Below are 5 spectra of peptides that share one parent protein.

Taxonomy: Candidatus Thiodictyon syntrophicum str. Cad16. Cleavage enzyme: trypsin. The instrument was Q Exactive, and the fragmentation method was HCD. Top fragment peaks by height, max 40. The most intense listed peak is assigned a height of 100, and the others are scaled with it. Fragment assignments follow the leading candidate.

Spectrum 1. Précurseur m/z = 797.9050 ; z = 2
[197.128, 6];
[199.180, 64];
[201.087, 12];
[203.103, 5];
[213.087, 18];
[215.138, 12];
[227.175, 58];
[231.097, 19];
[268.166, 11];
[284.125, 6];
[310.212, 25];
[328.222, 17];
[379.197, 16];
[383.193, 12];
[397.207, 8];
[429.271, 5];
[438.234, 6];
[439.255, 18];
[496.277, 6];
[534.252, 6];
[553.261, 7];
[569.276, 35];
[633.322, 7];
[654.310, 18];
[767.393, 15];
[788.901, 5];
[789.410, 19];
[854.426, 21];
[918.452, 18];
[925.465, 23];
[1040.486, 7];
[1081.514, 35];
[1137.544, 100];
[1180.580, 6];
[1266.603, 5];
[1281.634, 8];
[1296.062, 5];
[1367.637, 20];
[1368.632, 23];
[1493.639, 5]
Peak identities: {"y5": 534.252, "y6": 633.322, "y8": 789.410, "y9": 918.452, "y10": 1081.514, "y11": 1180.580, "y12": 1281.634, "b2": 201.087, "b4-H2O": 397.207, "b5-H2O": 496.277, "precursor-H2O 2+": 788.901}
Match: EAITVYEGVVNSDAK (confidence 0.99)
Likely co-fragmented peptide: ILTEPDASLTDQYK (2+), giving b2 227.175, b3 328.222, y3 438.234, y4 553.261, y5 654.310, y6 767.393, y7 854.426, y8 925.465, y9 1040.486, y10 1137.544, y12 1367.637

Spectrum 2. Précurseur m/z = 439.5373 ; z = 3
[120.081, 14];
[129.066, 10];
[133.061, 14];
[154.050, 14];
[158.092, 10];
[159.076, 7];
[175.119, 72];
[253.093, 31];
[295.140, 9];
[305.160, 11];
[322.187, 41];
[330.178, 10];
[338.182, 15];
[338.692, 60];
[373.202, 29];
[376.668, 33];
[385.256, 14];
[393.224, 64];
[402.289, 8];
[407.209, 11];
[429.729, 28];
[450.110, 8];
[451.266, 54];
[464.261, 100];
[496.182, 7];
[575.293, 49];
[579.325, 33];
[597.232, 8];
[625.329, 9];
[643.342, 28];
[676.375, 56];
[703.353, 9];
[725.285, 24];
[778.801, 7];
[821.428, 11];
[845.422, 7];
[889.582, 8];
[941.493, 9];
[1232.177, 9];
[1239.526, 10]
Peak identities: {"y1": 175.119, "y2": 322.187, "y3": 393.224, "y4": 464.261, "y8": 821.428, "b4": 496.182, "b5": 597.232, "b7": 725.285, "y1-NH3": 158.092, "y2-NH3": 305.160, "y5-NH3": 575.293, "y7-NH3": 703.353, "internal-GA": 129.066, "internal-TG": 159.076, "internal-DH": 253.093, "Imm-F": 120.081}
Match: DQDHTGAQAAFR (confidence 0.99)

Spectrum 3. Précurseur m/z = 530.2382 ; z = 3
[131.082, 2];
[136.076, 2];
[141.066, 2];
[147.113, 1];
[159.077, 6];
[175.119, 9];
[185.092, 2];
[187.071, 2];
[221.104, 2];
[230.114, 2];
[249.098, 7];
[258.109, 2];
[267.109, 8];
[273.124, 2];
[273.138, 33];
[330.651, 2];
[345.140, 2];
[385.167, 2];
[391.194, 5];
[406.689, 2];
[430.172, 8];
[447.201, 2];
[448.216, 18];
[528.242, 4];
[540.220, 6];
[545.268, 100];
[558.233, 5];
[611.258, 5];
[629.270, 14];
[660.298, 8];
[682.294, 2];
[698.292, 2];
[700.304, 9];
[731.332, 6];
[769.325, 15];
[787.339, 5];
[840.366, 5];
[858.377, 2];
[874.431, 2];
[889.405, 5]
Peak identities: {"y1": 175.119, "y3": 391.194, "y4": 448.216, "y5": 545.268, "y5 2+": 273.138, "y6": 660.298, "y6 2+": 330.651, "y7": 731.332, "y9": 889.405, "b2": 267.109, "b3": 430.172, "b4": 558.233, "b5": 629.270, "b6": 700.304, "b7": 787.339, "b8": 858.377, "y5-NH3": 528.242, "b2-H2O": 249.098, "b4-H2O": 540.220, "b5-H2O": 611.258, "b6-H2O": 682.294, "b7-H2O": 769.325, "b7-H2O 2+": 385.167, "b8-H2O": 840.366, "internal-AS-CO": 131.082, "internal-AS-H2O": 141.066, "internal-AS": 159.077, "internal-AD": 187.071, "internal-AAS": 230.114, "internal-AAD": 258.109, "internal-SAAD": 345.140, "Imm-Y": 136.076}
Match: EHYQAASAADPGSER (confidence 0.99)

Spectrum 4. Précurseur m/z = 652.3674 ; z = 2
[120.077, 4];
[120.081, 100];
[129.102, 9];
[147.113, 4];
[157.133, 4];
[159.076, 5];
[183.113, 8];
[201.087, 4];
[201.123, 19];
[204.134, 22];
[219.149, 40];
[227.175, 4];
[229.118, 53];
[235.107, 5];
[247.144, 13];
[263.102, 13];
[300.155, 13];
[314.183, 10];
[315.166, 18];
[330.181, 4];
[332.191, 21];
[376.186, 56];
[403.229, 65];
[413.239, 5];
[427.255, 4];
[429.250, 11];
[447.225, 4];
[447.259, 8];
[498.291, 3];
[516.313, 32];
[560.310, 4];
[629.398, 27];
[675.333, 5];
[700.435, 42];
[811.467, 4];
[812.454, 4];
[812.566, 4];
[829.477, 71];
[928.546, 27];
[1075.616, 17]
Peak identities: {"y1": 147.113, "y2": 204.134, "y3": 332.191, "y4": 403.229, "y5": 516.313, "y6": 629.398, "y7": 700.435, "y8": 829.477, "y9": 928.546, "y10": 1075.616, "b2": 229.118, "b3": 376.186, "b6": 675.333, "y1-H2O": 129.102, "y3-H2O": 314.183, "y3-NH3": 315.166, "y8-H2O": 811.467, "y8-NH3": 812.454, "a2": 201.123, "internal-EA": 201.087, "internal-FV-CO": 219.149, "internal-LI": 227.175, "internal-DF-CO": 235.107, "internal-FV": 247.144, "internal-DF": 263.102, "internal-VEA": 300.155, "internal-VEAL": 413.239, "internal-EALI": 427.255, "internal-FVEA": 447.225, "Imm-F": 120.081}
Match: LDFVEALIAQGK (confidence 0.99)

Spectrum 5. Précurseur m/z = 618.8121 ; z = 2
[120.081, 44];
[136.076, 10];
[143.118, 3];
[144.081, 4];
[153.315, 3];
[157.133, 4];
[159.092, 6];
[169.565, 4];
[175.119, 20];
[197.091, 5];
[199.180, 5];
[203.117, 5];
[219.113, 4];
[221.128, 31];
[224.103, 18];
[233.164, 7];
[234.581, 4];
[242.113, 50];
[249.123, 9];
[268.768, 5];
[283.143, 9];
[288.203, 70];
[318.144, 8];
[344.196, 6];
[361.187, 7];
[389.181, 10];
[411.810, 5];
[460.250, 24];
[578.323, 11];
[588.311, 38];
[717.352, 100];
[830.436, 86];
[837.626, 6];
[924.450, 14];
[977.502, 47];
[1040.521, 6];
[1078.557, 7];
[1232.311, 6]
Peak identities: {"y1": 175.119, "y2": 288.203, "y4": 460.250, "y5": 588.311, "y6": 717.352, "y7": 830.436, "y8": 977.502, "y9": 1078.557, "b3-H2O": 242.113, "b4-H2O": 389.181, "internal-TF-CO": 221.128, "internal-TF": 249.123, "Imm-F": 120.081}
Match: ASTFLEQGDLR (confidence 0.99)

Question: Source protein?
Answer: Ancillary SecYEG translocon subunit/Cell division coordinator CpoB TPR domain-containing protein (THSYN_01920, A0A2K8U2M4).

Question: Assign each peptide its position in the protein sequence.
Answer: ASTFLEQGDLR (35-45), LDFVEALIAQGK (100-111), EHYQAASAADPGSER (152-166), DQDHTGAQAAFR (652-663), EAITVYEGVVNSDAK (792-806).

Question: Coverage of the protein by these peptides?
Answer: covered=65; length=924 residues; coverage=7%